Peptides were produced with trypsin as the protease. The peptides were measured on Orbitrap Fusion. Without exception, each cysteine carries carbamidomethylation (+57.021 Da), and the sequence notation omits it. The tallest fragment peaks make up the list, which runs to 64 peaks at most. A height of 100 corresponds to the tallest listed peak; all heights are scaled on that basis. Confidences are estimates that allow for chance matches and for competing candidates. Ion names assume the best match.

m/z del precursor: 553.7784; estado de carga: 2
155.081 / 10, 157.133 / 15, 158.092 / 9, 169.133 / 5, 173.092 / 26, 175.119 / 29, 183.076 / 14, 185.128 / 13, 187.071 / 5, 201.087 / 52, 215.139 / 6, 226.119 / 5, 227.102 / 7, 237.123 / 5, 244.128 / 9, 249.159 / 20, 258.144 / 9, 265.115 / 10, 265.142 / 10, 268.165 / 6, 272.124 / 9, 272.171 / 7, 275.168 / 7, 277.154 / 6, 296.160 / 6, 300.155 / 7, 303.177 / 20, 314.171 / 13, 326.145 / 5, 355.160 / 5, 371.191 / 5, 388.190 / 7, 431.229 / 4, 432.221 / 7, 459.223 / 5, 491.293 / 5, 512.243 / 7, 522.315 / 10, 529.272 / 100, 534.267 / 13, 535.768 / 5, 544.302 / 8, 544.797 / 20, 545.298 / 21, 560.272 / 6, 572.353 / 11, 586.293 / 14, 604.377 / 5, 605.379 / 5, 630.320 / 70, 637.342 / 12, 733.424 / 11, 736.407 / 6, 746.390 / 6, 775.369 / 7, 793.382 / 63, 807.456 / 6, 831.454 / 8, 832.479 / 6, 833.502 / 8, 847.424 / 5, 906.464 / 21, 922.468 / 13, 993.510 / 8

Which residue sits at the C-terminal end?
Arginine (R).

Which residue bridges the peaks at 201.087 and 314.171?
It works out to 113.084, which fits leucine or isoleucine (L/I) (residue mass 113.084).

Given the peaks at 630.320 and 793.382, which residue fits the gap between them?
Measured gap 163.062 versus residue mass 163.063: a match to tyrosine (Y).

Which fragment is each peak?
158.092  y1-NH3
173.092  a2
175.119  y1
183.076  b2-H2O
187.071  EG internal
201.087  b2
227.102  PE internal
249.159  LY-CO internal
265.142  y5^2
277.154  LY internal
296.160  b3-H2O
303.177  y3
314.171  b3
355.160  PEGA internal
388.190  y7-H2O^2
432.221  y4
459.223  b4-H2O
512.243  y5-NH3
529.272  y5
560.272  b5-H2O
630.320  y6
775.369  y7-H2O
793.382  y7
906.464  y8

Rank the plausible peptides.
EALYTPEGAR, firm
Looks chimeric with: IADAVDLHPR [z=2] - b2 185.128, y2 272.171, b3 300.155, b4 371.191, y4 522.315, y5 637.342, y6 736.407, y8 922.468, y9 993.510